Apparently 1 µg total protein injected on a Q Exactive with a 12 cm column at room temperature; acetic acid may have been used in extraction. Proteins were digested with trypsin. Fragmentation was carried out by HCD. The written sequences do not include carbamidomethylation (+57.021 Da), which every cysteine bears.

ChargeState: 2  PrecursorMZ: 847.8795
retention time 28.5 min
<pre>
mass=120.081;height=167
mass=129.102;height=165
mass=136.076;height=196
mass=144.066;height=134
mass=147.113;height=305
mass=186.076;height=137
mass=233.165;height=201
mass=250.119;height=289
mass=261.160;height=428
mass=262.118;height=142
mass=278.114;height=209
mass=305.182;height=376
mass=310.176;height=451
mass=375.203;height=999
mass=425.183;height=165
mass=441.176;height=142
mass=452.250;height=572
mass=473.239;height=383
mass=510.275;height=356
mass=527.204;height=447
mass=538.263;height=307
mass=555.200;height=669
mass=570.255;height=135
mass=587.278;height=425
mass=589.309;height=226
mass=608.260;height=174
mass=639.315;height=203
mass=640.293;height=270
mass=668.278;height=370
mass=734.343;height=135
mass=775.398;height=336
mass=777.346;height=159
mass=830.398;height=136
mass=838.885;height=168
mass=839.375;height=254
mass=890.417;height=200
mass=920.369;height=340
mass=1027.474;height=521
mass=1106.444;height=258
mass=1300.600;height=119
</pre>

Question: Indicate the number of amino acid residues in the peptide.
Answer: A total of 14 residues.

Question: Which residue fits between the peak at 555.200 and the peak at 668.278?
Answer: The spacing of 113.078 matches leucine or isoleucine (L/I), whose residue mass is 113.084.

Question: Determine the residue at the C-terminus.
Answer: Residue: lysine (K).

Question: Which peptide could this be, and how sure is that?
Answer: AACDHIHDWHFGTK
ID confidence: 99%
Runners-up: none

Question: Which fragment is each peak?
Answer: 120.081 F immonium, 129.102 y1-H2O, 147.113 y1, 305.182 y3, 452.250 y4, 527.204 a5, 555.200 b5, 589.309 y5, 639.315 y10 2+, 668.278 b6, 890.417 y7, 920.369 b8, 1027.474 y8, 1106.444 b9

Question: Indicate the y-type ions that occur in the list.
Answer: y1, y3, y4, y5, y7, y8 and y10.

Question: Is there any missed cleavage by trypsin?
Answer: None.